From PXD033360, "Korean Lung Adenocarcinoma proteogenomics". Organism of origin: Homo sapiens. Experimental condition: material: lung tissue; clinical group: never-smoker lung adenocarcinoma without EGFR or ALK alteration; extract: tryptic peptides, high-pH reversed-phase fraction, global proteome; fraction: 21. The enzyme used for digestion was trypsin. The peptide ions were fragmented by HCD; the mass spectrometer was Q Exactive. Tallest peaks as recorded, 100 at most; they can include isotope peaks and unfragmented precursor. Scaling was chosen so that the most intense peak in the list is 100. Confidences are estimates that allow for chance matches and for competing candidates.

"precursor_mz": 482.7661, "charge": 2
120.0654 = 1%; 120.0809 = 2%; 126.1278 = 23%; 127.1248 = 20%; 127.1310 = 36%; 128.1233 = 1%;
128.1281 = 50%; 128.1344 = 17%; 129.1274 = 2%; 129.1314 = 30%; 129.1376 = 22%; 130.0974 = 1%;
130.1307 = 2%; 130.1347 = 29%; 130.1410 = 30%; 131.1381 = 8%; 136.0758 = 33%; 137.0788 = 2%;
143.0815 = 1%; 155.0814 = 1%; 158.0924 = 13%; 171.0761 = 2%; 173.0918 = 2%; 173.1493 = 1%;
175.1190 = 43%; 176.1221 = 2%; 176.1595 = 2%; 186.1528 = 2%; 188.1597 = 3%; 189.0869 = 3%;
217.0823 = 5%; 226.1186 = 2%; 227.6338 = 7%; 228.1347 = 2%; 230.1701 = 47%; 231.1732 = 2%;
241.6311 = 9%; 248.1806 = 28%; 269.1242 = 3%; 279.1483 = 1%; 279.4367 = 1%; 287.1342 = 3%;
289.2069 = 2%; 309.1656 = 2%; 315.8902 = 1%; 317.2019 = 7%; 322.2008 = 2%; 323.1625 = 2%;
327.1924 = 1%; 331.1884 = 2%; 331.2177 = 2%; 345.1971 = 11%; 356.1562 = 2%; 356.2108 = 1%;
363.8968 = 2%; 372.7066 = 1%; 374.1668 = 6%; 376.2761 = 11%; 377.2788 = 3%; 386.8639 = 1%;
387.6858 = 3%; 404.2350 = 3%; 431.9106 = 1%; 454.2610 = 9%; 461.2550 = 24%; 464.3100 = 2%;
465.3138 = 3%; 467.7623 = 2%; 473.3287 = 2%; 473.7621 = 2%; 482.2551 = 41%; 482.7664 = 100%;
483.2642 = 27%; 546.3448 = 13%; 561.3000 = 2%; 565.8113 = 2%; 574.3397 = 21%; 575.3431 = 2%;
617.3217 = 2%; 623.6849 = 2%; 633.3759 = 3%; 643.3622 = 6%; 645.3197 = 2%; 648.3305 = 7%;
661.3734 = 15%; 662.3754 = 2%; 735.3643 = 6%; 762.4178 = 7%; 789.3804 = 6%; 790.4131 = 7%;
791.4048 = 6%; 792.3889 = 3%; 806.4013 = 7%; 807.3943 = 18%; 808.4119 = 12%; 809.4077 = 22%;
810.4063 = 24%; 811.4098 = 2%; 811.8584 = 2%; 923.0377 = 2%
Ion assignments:
y1+ 175.12
y5+ 561.30
y6+ 648.33
b1+ 317.20
b2+ 404.24
b3+ 461.26
b4+ 574.34
b5+ 661.37
b6+ 790.41
y1-NH3+ 158.09
y2-NH3+ 287.13
y3-NH3+ 374.17
b5-H2O+ 643.36
a1+ 289.21
a4+ 546.34
a5+ 633.38
a6+ 762.42
prec-H2O++ 473.76
prec++ 482.77
intact tag 230.17
reporter 126.13
reporter 127.12
reporter 127.13
reporter 128.12
reporter 128.13
reporter 128.13
reporter 129.13
reporter 129.13
reporter 129.14
reporter 130.13
reporter 130.13
reporter 130.14
reporter 131.14
y1+ isotope 176.12
intact tag isotope 231.17
prec++ isotope 483.26
b4+ isotope 575.34
b5+ isotope 662.38
Ranking: {"(tmt)-SSGLSER": "leaning, 70%", "(tmt)-SSGISER": "doubtful, 25%"}
Precursor neutral mass: 963.518 Da